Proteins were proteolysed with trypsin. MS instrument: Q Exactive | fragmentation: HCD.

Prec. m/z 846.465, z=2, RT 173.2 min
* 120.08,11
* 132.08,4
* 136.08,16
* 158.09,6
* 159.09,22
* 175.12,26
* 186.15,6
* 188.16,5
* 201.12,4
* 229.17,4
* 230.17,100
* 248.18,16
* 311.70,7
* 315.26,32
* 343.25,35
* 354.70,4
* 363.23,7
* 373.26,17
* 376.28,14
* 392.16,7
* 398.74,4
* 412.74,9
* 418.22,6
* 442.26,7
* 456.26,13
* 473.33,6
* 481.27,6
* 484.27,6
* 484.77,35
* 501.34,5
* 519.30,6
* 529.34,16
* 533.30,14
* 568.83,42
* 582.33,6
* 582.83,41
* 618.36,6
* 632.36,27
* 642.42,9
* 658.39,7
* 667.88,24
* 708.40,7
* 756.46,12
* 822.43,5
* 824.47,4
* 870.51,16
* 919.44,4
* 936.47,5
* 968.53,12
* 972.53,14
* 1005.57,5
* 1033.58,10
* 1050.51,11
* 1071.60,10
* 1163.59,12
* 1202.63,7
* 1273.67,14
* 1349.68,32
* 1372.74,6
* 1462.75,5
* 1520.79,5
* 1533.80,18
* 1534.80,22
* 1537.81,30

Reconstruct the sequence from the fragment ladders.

A neutral mass of 1690.915 Da follows from the precursor at m/z 846.465 with charge 2+.

Here is the y series, read from the C-terminus and starting from water plus a proton (19.018):
y1 175.12: +156.10 = R
y3 418.22: +243.10 = a gap, perhaps D + Q, or E + N, or G + W
y ion 822.43: +404.21 = a gap, not read here
y ion 936.47: +114.04 = N
y ion 1050.51: +114.04 = N
y ion 1163.59: +113.08 = L/I
y ion 1349.68: +186.09 = W
Last y ion to whole peptide (MH+): 342.24 = L/I with the terminal +229.16

b ladder from the N-terminus, baseline proton = 1.007:
b1 343.25: +342.24 = L/I with the terminal +229.16
b2 529.34: +186.09 = W
b3 642.42: +113.08 = L/I
b4 756.46: +114.04 = N
b5 870.51: +114.05 = N
b6 1033.58: +163.07 = Y

Across the two ladders, b 1033.58 to the complement of y 418.22: 241.13 = a gap, perhaps L/I + Q

These singly charged ions give only part of the sequence: (+229.16)-LWLNNY(241.13 Da)(243.10 Da)R. L = Leu or Ile.

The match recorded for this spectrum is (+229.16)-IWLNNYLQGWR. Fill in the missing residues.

Gap 241.13 -> LQ (241.143)
Gap 243.10 -> GW (243.101)
The whole peptide comes to 1690.915 Da, against 1690.915 measured.

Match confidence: 0.99
Peak labels:
230.17,whole tag
343.25,b1
1349.68,y10
315.26,a1
175.12,y1
159.09,imm. W
529.34,b2
136.08,imm. Y
870.51,b5
756.46,b4
1163.59,y9
1050.51,y8
1033.58,b6
642.42,b3
392.16,NNY internal
158.09,y1-17
418.22,y3
501.34,a2
822.43,y6
936.47,y7
1005.57,a6
919.44,y7-17